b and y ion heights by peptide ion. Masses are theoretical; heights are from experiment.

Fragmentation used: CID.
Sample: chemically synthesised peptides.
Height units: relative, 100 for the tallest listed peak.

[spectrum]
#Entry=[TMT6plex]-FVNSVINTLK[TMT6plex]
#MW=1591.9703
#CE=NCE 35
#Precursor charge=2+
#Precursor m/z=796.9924
#mz | intensity | assignment
376.28 | 69 | y1+
377.24 | 72 | b1+
476.31 | 47 | b2+
489.36 | 34 | y2+
590.41 | 98 | y3+
677.38 | 58 | b4+
704.45 | 100 | y4+
776.45 | 91 | b5+
817.53 | 95 | y5+
889.53 | 78 | b6+
916.60 | 36 | y6+
1003.58 | 98 | b7+
1104.63 | 33 | b8+
1117.68 | 91 | y8+
1216.75 | 66 | y9+
1217.71 | 55 | b9+

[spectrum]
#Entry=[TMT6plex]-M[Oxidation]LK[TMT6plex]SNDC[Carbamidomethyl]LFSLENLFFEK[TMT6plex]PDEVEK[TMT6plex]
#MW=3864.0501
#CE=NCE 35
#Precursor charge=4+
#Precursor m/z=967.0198
#mz | intensity | assignment
376.28 | 19 | y1+
505.32 | 6 | y2+
582.33 | 25 | b6++
604.39 | 6 | y3+
651.89 | 44 | y7++
662.34 | 6 | b7++
716.41 | 12 | y8++
718.89 | 19 | b8++
733.43 | 25 | y4+
761.42 | 12 | y15+++
789.94 | 44 | y9++
792.42 | 31 | b9++
835.94 | 19 | b10++
848.46 | 12 | y5+
863.48 | 44 | y10++
892.48 | 12 | b11++
901.48 | 6 | y18+++
920.02 | 19 | y11++
934.58 | 50 | b4+
939.82 | 19 | y19+++
945.51 | 100 | y6+
957.00 | 19 | b12++
977.04 | 19 | y12++
1006.54 | 6 | b19+++
1014.02 | 25 | b13++
1041.56 | 38 | y13++
1044.88 | 31 | b20+++
1070.56 | 50 | b14++
1087.90 | 12 | b21+++
1098.10 | 19 | y14++
1120.92 | 12 | b22+++
1125.93 | 6 | y22+++
1141.62 | 38 | y15++
1144.10 | 19 | b15++
1163.65 | 19 | b6+
1215.15 | 25 | y16++
1217.63 | 12 | b16++
1271.70 | 12 | y17++
1282.15 | 19 | b17++
1351.71 | 31 | y18++
1460.78 | 6 | b18++

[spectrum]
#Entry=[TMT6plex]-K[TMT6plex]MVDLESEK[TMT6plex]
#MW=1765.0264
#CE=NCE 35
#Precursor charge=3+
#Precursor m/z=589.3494
#mz | intensity | assignment
294.22 | 3 | b1++
359.74 | 7 | b2++
376.28 | 8 | y1+
409.27 | 6 | b3++
417.74 | 2 | y5++
466.79 | 100 | b4++
505.32 | 4 | y2+
523.33 | 9 | b5++
524.79 | 3 | y7++
592.35 | 2 | y3+
631.36 | 3 | b7++
695.89 | 3 | b8++
721.39 | 7 | y4+
817.54 | 1 | b3+
834.48 | 23 | y5+
932.56 | 3 | b4+
949.50 | 5 | y6+

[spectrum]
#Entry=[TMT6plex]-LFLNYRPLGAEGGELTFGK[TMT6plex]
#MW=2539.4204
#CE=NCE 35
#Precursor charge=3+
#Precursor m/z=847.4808
#mz | intensity | assignment
343.25 | 17 | b1+
376.28 | 13 | y1+
433.30 | 37 | y2+
462.27 | 4 | y6++
490.32 | 20 | b2+
518.81 | 22 | b6++
580.37 | 46 | y3+
603.41 | 13 | b3+
623.88 | 7 | b8++
647.85 | 2 | y11++
652.39 | 4 | b9++
681.41 | 52 | y4+
687.91 | 15 | b10++
704.39 | 2 | y12++
717.45 | 22 | b4+
752.91 | 91 | y13++
780.94 | 11 | b12++
794.50 | 41 | y5+
809.45 | 9 | b13++
830.96 | 4 | y14++
873.97 | 100 | b14++
880.51 | 13 | b5+
912.50 | 17 | y15++
923.54 | 7 | y6+
930.51 | 52 | b15++
969.52 | 37 | y16++
981.04 | 48 | b16++
1026.06 | 46 | y17++
1036.61 | 7 | b6+
1037.58 | 54 | y8+
1054.57 | 20 | b17++
1083.08 | 22 | b18++
1099.59 | 61 | y18++
1166.63 | 7 | y9+
1237.66 | 2 | y10+
1294.68 | 7 | y11+
1303.77 | 2 | b9+
1503.85 | 4 | b11+
1504.82 | 24 | y13+
1746.94 | 4 | b14+

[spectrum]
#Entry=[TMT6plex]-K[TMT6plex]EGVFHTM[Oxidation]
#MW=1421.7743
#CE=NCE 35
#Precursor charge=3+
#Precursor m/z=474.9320
#mz | intensity | assignment
166.05 | 7 | y1+
267.10 | 31 | y2+
294.22 | 2 | b1++
358.74 | 19 | b2++
387.25 | 4 | b3++
418.68 | 2 | y7++
436.78 | 11 | b4++
510.32 | 50 | b5++
551.23 | 3 | y4+
578.85 | 100 | b6++
587.43 | 8 | b1+
629.37 | 21 | b7++
707.32 | 3 | y6+
716.47 | 1 | b2+
1019.63 | 4 | b5+

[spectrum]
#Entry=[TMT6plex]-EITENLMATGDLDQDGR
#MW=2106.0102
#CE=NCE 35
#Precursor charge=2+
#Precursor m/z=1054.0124
#mz | intensity | assignment
359.21 | 32 | b1+
472.30 | 15 | b2+
475.23 | 30 | y4+
573.34 | 11 | b3+
590.25 | 5 | y5+
646.30 | 1 | y12++
702.39 | 23 | b4+
703.34 | 68 | y6+
816.43 | 40 | b5+
818.36 | 7 | y7+
874.91 | 22 | y16++
875.39 | 100 | y8+
929.51 | 49 | b6+
976.43 | 23 | y9+
1060.55 | 24 | b7+
1131.59 | 27 | b8+
1178.51 | 26 | y11+
1232.64 | 14 | b9+
1289.66 | 3 | b10+
1291.59 | 12 | y12+
1404.69 | 43 | b11+
1405.64 | 43 | y13+
1517.77 | 7 | b12+
1534.68 | 8 | y14+
1632.80 | 24 | b13+
1635.73 | 15 | y15+
1748.81 | 9 | y16+
1875.88 | 23 | b15+
1932.91 | 3 | b16+

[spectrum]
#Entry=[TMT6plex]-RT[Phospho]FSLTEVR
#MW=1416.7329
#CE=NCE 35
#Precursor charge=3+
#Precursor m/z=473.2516
#mz | intensity | assignment
175.12 | 7 | y1+
193.64 | 5 | b1++
274.19 | 100 | y2+
284.15 | 57 | b2++
309.18 | 35 | y5++
352.70 | 4 | y6++
357.68 | 9 | b3++
386.27 | 5 | b1+
401.20 | 20 | b4++
403.23 | 4 | y3+
426.23 | 9 | y7++
457.74 | 6 | b5++
504.28 | 20 | y4+
508.26 | 2 | b6++
567.29 | 1 | b2+
572.78 | 48 | b7++
617.36 | 31 | y5+
622.32 | 7 | b8++
704.39 | 10 | y6+
851.46 | 22 | y7+

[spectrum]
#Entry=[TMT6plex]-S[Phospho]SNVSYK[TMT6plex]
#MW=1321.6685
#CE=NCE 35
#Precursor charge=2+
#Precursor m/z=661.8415
#mz | intensity | assignment
363.22 | 2 | y4++
376.28 | 60 | y1+
397.17 | 26 | b1+
420.24 | 2 | y5++
463.76 | 7 | y6++
484.20 | 4 | b2+
539.34 | 46 | y2+
598.24 | 53 | b3+
626.37 | 100 | y3+
697.31 | 39 | b4+
725.44 | 30 | y4+
784.34 | 7 | b5+
839.48 | 26 | y5+
926.51 | 69 | y6+
947.41 | 6 | b6+

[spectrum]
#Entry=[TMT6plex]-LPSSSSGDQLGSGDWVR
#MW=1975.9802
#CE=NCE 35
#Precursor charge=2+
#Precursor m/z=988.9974
#mz | intensity | assignment
343.25 | 27 | b1+
460.27 | 35 | y3+
527.34 | 3 | b3+
575.29 | 4 | y4+
614.37 | 4 | b4+
788.44 | 5 | b6+
817.87 | 12 | y16++
845.46 | 2 | b7+
889.45 | 9 | y8+
960.48 | 68 | b8+
1017.51 | 61 | y9+
1088.54 | 8 | b9+
1132.54 | 3 | y10+
1189.56 | 7 | y11+
1201.63 | 10 | b10+
1258.65 | 5 | b11+
1276.59 | 7 | y12+
1345.68 | 4 | b12+
1363.62 | 6 | y13+
1402.70 | 2 | b13+
1450.66 | 5 | y14+
1517.73 | 36 | b14+
1537.69 | 3 | y15+
1634.74 | 100 | y16+
1703.81 | 2 | b15+
1802.88 | 8 | b16+

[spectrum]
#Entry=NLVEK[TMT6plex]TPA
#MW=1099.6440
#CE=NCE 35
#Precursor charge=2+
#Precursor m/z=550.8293
#mz | intensity | assignment
187.11 | 36 | y2+
228.13 | 12 | b2+
288.16 | 12 | y3+
327.20 | 28 | b3+
387.73 | 2 | y5++
407.26 | 4 | b5++
437.27 | 39 | y6++
456.25 | 13 | b4+
457.78 | 79 | b6++
493.81 | 14 | y7++
506.31 | 83 | b7++
645.41 | 16 | y4+
774.46 | 50 | y5+
813.50 | 19 | b5+
873.52 | 24 | y6+
914.55 | 100 | b6+

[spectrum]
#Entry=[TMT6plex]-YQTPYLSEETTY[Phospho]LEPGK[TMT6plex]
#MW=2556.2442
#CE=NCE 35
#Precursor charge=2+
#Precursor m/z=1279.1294
#mz | intensity | assignment
376.28 | 8 | y1+
393.23 | 4 | b1+
433.30 | 3 | y2+
521.29 | 20 | b2+
530.35 | 100 | y3+
622.34 | 31 | b3+
659.39 | 14 | y4+
719.39 | 2 | b4+
772.48 | 13 | y5+
882.46 | 21 | b5+
968.46 | 3 | y14++
995.54 | 35 | b6+
1015.51 | 10 | y6+
1018.99 | 3 | y15++
1082.57 | 13 | b7+
1116.55 | 9 | y7+
1211.61 | 25 | b8+
1217.60 | 19 | y8+
1340.66 | 21 | b9+
1346.64 | 2 | y9+
1441.70 | 8 | b10+
1475.69 | 2 | y10+
1542.75 | 7 | b11+
1562.72 | 20 | y11+
1675.80 | 6 | y12+
1785.78 | 5 | b12+
1838.87 | 7 | y13+
1898.87 | 9 | b13+
1935.92 | 22 | y14+